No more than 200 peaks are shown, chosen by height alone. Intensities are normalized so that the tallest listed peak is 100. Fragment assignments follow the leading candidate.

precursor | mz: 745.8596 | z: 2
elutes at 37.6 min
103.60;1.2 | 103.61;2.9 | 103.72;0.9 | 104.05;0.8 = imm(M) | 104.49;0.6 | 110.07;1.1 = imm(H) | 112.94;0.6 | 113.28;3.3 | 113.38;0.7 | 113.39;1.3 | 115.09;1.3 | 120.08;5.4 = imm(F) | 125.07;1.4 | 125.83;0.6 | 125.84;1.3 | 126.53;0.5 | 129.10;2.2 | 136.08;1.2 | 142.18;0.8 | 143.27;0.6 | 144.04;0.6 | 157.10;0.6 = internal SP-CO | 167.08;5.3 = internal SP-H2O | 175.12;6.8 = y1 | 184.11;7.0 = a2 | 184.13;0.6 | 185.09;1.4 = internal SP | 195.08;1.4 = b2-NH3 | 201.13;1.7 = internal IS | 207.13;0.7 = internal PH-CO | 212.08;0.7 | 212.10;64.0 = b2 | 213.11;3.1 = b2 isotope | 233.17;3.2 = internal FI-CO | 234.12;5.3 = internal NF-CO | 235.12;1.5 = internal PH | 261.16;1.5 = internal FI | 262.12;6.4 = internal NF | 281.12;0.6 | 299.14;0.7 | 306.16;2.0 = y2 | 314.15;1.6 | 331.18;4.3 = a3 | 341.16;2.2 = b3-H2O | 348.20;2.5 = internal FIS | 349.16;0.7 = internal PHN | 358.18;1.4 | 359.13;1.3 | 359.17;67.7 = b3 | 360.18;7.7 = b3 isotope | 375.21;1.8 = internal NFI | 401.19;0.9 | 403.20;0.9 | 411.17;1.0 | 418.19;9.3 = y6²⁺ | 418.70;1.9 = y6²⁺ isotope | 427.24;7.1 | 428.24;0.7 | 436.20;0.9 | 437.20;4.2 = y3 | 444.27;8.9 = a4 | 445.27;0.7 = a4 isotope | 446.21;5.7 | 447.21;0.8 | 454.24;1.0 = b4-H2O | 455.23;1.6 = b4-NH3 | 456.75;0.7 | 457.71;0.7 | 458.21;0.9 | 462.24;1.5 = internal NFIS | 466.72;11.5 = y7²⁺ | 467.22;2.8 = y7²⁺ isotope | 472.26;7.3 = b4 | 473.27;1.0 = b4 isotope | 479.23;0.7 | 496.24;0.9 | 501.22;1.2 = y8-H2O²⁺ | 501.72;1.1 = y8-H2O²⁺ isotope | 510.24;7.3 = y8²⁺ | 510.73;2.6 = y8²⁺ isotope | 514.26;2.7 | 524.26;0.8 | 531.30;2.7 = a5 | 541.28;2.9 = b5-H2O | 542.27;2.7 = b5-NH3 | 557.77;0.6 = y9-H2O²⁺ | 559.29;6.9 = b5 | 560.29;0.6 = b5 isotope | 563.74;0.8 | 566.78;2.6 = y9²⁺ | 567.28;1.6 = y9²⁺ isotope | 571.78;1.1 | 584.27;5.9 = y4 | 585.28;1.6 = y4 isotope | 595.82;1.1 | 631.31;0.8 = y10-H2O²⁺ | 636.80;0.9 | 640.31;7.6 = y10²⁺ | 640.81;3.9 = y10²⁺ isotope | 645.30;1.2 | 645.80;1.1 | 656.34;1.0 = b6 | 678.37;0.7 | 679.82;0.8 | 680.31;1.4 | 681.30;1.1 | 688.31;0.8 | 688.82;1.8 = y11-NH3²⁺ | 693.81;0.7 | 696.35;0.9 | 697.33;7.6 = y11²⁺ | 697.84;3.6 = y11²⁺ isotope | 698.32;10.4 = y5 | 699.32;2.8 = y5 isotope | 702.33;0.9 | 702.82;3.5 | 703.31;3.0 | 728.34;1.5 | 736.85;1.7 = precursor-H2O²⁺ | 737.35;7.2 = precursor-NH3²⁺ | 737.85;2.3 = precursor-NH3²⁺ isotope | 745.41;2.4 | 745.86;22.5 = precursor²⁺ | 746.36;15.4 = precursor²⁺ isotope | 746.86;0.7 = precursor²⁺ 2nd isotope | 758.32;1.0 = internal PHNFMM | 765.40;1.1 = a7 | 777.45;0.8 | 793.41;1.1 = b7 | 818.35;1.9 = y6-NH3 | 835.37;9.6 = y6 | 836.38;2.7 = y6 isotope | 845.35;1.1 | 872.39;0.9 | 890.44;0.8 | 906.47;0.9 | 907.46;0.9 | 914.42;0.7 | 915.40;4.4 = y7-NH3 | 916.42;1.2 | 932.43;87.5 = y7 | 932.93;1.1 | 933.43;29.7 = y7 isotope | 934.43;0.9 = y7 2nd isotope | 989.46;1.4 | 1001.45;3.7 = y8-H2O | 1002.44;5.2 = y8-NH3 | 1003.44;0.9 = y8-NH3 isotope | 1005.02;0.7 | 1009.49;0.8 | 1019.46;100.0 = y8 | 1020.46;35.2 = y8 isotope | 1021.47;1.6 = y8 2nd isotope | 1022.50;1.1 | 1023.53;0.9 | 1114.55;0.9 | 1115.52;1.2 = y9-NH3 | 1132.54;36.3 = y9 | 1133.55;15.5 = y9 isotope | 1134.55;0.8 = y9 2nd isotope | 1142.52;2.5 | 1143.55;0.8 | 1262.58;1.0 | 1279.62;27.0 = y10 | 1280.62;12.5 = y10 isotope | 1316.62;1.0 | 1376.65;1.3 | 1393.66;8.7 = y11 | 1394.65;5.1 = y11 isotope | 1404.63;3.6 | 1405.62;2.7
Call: PNFISPHNFMMR (prob. 0.99)
PTMs: none
Formula: C67H99N19O16S2
Calculated monoisotopic mass: 1489.6959 Da
Cleavages seen: 11 of 11
From protein: Adenylyl-sulfate reductase subunit alpha (aprA, A0A4P6HRV0)
Position in protein: 532-543
Observed mass: 1489.705 Da
Stretches of unproven order: none

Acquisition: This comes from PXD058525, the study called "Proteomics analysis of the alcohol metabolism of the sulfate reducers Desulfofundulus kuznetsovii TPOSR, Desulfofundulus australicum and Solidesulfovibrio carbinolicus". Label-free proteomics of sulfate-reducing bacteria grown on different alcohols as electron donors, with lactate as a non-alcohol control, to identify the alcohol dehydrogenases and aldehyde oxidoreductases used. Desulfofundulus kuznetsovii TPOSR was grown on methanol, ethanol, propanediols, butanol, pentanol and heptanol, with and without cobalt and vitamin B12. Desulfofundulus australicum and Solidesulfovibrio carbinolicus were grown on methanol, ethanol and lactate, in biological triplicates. Experimental condition: material: cells; genotype: wild type; treatment: electron donor: ethanol; dose: 20 mM; medium: sulfate basal medium with cobalt and vitamin B12; time: mid-exponential phase. Protein cleavage by trypsin. Note that the data were acquired on Orbitrap Exploris 480 with HCD fragmentation.